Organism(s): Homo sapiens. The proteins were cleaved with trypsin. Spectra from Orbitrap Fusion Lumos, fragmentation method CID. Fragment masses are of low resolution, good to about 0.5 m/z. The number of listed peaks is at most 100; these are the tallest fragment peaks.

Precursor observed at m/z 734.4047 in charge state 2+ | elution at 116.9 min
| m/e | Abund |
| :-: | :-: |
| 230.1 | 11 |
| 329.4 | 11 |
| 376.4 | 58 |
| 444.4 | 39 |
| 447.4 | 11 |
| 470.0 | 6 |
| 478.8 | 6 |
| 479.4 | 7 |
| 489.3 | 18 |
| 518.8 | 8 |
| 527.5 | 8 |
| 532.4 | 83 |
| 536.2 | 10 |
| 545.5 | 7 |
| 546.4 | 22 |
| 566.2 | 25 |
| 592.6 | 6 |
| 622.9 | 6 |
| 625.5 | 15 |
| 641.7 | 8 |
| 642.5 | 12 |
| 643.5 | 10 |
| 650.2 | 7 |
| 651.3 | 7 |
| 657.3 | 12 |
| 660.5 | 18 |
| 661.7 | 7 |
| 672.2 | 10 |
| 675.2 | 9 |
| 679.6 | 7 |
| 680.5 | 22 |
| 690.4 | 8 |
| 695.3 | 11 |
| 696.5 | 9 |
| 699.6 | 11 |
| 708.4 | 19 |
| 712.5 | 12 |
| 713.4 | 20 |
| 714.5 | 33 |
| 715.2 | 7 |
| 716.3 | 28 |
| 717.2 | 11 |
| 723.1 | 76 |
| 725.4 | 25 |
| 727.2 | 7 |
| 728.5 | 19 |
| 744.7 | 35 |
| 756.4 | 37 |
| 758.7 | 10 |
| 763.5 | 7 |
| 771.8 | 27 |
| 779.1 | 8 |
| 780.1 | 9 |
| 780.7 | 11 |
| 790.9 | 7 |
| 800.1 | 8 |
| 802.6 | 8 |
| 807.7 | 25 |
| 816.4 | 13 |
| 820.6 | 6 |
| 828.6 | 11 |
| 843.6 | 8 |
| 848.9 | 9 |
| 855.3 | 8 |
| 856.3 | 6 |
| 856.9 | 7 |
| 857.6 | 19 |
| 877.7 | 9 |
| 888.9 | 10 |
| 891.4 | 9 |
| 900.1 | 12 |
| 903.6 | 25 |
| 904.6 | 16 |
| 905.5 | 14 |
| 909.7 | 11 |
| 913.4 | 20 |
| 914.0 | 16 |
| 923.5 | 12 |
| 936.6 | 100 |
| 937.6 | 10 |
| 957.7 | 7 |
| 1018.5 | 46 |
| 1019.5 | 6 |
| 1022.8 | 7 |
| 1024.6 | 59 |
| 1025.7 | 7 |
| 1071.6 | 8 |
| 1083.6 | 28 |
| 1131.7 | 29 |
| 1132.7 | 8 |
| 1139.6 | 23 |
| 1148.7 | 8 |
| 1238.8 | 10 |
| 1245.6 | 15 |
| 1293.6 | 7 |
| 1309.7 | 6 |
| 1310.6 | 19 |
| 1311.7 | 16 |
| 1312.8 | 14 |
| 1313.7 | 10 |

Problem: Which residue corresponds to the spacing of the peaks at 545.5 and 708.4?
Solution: Between the peaks lies a gap of 162.9, matching tyrosine (Y), for which the residue mass is 163.1.

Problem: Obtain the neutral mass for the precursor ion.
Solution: Applying (m/z − 1.00728) × 2 yields 1466.795 Da.

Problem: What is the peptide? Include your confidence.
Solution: (tmt)-VDTYVEFPLR (0.99)

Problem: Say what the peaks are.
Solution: 532.4 is y4, 923.5 is y7, 1024.6 is y8, 1139.6 is y9, 329.4 is b1, 444.4 is b2, 545.5 is b3, 708.4 is b4, 936.6 is b6, 1083.6 is b7, 690.4 is b4-H2O, 680.5 is a4, 725.4 is precursor-H2O++, 937.6 is b6 13C, 1025.7 is y8 13C

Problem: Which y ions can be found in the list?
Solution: y4, y7, y8 and y9.